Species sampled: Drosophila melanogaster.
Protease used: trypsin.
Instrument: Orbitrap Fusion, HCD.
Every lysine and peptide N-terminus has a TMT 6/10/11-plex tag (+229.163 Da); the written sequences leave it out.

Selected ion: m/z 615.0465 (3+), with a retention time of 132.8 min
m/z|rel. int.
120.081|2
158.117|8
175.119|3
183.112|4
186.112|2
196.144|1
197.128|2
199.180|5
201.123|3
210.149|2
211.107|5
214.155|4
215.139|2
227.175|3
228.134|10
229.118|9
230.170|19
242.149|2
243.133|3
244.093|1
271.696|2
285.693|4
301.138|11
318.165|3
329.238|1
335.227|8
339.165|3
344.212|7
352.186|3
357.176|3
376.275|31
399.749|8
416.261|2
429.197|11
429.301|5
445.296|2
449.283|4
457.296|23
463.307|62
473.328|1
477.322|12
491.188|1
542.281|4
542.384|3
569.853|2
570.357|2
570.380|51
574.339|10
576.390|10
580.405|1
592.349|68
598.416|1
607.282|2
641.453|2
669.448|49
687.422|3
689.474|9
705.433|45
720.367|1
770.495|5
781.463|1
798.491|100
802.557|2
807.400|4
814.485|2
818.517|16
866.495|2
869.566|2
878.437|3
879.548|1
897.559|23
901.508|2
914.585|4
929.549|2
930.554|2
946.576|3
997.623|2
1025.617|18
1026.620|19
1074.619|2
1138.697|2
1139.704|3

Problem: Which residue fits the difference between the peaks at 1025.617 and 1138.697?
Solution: The match is leucine or isoleucine (L/I): gap 113.080, residue mass 113.084.

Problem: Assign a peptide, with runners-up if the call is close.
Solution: NLLVEVQLLESK
Match probability: 0.99

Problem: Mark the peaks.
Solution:
798.491	b5
592.349	y3
463.307	y2
570.380	b3
669.448	b4
705.433	y4
376.275	y1
457.296	b2
897.559	b6
1026.620	b7 iso1
230.170	whole tag
1025.617	b7
818.517	y5
574.339	y3-H2O
228.134	int(VQ)
229.118	int(VE)
344.212	b1
199.180	int(LL-CO)
770.495	a5
211.107	int(VE-H2O)
429.301	a2
214.155	int(QL-CO)
339.165	int(EVQ-H2O)
946.576	y6
201.123	int(VE-CO)
227.175	int(LL)
243.133	int(LE)
687.422	y4-H2O
542.384	a3
357.176	int(EVQ)
215.139	int(LE-CO)
930.554	y6-NH3 iso1
242.149	int(QL)
869.566	a6
929.549	y6-NH3
997.623	a7
1138.697	b8
445.296	y2-H2O
641.453	a4
879.548	b6-H2O
781.463	b5-NH3

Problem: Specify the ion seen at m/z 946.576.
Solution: m/z 946.576 is identified as y6, representing the last 6 residues (QLLESK), charge 1+.

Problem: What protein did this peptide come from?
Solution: 26S proteasome non-ATPase regulatory subunit 11 (Rpn6, Q7KLV9), residues 164 to 175.

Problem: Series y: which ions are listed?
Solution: y1, y2, y3, y4, y5 and y6.